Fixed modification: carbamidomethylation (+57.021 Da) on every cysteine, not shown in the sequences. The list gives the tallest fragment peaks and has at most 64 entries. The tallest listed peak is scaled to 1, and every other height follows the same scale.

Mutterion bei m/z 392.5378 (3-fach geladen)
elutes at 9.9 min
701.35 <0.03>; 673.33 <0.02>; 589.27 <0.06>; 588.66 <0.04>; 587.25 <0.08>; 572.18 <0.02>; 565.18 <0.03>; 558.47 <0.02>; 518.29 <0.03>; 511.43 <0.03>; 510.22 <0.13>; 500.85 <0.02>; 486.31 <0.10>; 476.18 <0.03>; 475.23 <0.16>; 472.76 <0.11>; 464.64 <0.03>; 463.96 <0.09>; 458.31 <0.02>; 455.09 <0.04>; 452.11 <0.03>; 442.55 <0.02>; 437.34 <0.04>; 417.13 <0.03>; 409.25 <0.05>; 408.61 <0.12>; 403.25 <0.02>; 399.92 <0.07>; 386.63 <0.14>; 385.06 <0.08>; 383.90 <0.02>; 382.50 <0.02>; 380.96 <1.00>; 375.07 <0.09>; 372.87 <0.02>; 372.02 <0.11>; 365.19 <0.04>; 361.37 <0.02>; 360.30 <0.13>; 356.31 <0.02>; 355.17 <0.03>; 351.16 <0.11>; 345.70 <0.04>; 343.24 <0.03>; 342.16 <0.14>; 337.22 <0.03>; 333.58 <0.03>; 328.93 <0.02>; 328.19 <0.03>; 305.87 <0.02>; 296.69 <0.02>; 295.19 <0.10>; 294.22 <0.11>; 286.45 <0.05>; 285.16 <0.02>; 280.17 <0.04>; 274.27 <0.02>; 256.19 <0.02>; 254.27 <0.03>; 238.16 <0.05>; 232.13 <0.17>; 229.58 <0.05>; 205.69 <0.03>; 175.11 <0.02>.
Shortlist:
1. VRVMTNDQGR (0.99)
Modifications: none
Share of listed intensity explained: 39%
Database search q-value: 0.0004
Measured neutral mass: 1174.592 Da
Order not fixed by the main ion series: V1-R2
Peak annotations: y1 at 175.11; y2 at 232.13; b2 at 256.19; b5^2 at 294.22; y3-H2O or b6-H2O^2 at 342.16; y6^2 at 345.70; b6^2 at 351.16; b3 at 355.17; y3 at 360.30; y3 isotope at 361.37; precursor-H2O^3 at 386.63; b7^2 at 408.61; b8-H2O^2 at 463.96; b8^2 at 472.76; y4 at 475.23; y4 isotope at 476.18; b4 at 486.31; b5 at 587.25; y5 at 589.27; b6 at 701.35

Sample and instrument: The sample under study is from Trichococcus patagoniensis. The sample: strain: DSM 18806T; material: cells; treatment: growth at 0 °C; extract: French press lysate, in-gel tryptic digest; fraction: gel slice b. Digestion: trypsin. The mass spectrometer used was LTQ Orbitrap, with CID as the fragmentation method. The fragment scans are low resolution (about ±0.5 m/z).